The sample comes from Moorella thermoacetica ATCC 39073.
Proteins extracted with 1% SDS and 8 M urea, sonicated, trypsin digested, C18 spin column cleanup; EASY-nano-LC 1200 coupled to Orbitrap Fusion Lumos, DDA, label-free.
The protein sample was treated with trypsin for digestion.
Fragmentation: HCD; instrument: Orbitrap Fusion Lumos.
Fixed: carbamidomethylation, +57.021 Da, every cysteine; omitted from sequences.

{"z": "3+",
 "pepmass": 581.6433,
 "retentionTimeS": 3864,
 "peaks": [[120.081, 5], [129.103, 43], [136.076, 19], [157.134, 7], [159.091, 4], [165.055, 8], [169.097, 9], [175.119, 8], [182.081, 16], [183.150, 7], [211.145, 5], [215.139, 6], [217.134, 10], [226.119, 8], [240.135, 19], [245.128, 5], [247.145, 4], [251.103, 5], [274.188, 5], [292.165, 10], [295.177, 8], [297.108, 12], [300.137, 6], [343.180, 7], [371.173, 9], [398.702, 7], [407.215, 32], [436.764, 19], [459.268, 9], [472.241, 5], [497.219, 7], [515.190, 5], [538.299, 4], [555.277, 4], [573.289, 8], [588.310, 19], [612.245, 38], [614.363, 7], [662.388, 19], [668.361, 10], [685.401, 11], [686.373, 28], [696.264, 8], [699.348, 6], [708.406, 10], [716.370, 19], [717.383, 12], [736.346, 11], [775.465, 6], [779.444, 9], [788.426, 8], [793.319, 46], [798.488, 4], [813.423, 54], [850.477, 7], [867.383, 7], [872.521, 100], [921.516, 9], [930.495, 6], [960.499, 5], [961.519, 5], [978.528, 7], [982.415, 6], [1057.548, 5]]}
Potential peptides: {"DKLDTIPFPQEANVR": "99%"}
Modified residues: none; Elemental formula: C77H123N21O25; Calculated mass: 1741.8999 Da; Mass error: +4.7 ppm; Matched intensity: 29%; Bond coverage: 10 of 14; Neutral mass: 1741.908 Da; Order not shown by the fragments: D1-D4, A12-N13
Peak labels: 175.119 is y1 +R, 274.188 is y2 +V, 459.268 is y4 +AN, 588.310 is y5 +E, 716.370 is y6 +Q, 813.423 is y7 +P, 407.215 is y7 2+, 960.499 is y8 +F, 1057.548 is y9 +P, 472.241 is b4, 573.289 is b5 +T, 686.373 is b6 +I, 930.495 is b8 +PF, 699.348 is y6-NH3, 398.702 is y7-NH3 2+, 226.119 is b2-H2O, 555.277 is b5-H2O, 668.361 is b6-H2O, 120.081 is immonium F
Further peaks fit a co-eluting peptide: APAMPPGGGMDY (2+), giving 169.097 is b2, 182.081 is y1, 240.135 is b3, 297.108 is y2, 371.173 is b4, 696.264 is y7, 736.346 is b9, 793.319 is y8, 867.383 is b10, 982.415 is b11